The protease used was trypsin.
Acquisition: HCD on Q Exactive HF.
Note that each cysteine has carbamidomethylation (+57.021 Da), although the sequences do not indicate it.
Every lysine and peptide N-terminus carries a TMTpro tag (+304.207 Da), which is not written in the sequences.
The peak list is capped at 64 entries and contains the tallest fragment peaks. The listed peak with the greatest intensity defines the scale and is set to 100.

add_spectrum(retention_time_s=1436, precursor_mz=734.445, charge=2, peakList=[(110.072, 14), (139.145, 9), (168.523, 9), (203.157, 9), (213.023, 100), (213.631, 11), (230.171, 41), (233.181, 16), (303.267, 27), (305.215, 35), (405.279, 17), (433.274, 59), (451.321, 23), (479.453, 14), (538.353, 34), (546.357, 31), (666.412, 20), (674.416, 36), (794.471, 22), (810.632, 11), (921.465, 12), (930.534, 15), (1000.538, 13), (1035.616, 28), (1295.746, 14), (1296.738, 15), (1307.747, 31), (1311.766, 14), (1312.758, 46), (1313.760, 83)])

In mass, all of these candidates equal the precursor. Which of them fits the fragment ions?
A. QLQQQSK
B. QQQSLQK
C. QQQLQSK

A - QLQQQSK. Match counts for b and y ions: 9 for A, 3 for B and 6 for C.

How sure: very strong, 99%
Peaks accounted for: 451.321 y(1) | 538.353 y(2) | 666.412 y(3) | 794.471 y(4) | 1035.616 y(6) | 433.274 b(1) | 546.357 b(2) | 674.416 b(3) | 930.534 b(5) | 1000.538 b(6)-NH3 | 405.279 a(1) | 305.215 cleaved tag